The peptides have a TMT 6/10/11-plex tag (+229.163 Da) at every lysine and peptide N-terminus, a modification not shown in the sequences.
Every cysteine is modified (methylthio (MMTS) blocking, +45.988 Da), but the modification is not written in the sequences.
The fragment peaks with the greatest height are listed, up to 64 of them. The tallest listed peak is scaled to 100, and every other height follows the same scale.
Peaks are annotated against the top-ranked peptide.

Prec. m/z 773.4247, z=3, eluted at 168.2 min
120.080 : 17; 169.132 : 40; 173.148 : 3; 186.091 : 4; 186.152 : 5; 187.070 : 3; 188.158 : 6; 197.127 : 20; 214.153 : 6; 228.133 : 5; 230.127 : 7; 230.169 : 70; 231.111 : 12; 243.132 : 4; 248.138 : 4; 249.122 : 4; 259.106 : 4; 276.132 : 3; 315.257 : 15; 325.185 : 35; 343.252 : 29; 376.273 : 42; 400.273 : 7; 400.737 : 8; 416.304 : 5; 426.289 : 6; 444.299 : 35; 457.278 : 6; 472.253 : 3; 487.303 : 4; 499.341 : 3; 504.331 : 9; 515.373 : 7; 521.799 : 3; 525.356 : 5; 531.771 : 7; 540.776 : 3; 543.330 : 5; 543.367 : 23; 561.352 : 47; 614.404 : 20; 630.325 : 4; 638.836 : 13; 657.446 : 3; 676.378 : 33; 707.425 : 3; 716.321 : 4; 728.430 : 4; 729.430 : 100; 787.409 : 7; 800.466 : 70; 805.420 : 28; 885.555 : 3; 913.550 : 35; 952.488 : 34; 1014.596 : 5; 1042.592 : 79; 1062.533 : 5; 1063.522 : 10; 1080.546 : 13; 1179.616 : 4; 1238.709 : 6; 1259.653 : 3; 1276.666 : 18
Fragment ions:
376.273,y1
504.331,y2
561.352,y3
676.378,y4
805.420,y5
952.488,y6
1080.546,y7
540.776,y7(2+)
1179.616,y8
1276.666,y9
638.836,y9(2+)
343.252,b1
444.299,b2
543.367,b3
614.404,b4
729.430,b5
800.466,b6
913.550,b7
1042.592,b8
1238.709,b10
487.303,y2-17
787.409,y5-18
1062.533,y7-18
1063.522,y7-17
531.771,y7-18(2+)
630.325,y9-17(2+)
426.289,b2-18
525.356,b3-18
315.257,a1
416.304,a2
515.373,a3
885.555,a7
1014.596,a8
169.132,internal PV-28
187.070,internal AD
197.127,internal PV
228.133,internal VQ
243.132,internal LE
248.138,internal QF-28
276.132,internal QF
325.185,internal PVQ
472.253,internal PVQF
716.321,internal PVQFED
120.080,Imm-F
230.169,intact tag
Suggested sequence: LTVADALEPVQFEDGQK - 99%
PTMs: only the fixed ones | Monoisotopic mass: 2317.2571 Da | Share of listed intensity explained: 91% | Bond coverage: 16 of 16 | Precursor neutral mass: 2317.252 Da | Order not fixed by the main ion series: none

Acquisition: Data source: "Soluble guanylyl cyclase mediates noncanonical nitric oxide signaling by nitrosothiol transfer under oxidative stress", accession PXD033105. Species in the dataset: Mus musculus and Rattus norvegicus. Proteins digested with trypsin, TMT 10-plex labelled, pooled, high-pH RP fractionated; biotinylated (formerly S-nitrosated) peptides enriched by avidin affinity; nano-LC C18 on Orbitrap, data-dependent CID MS/MS. Digested with trypsin. The experiment used Q Exactive HF as its mass spectrometer.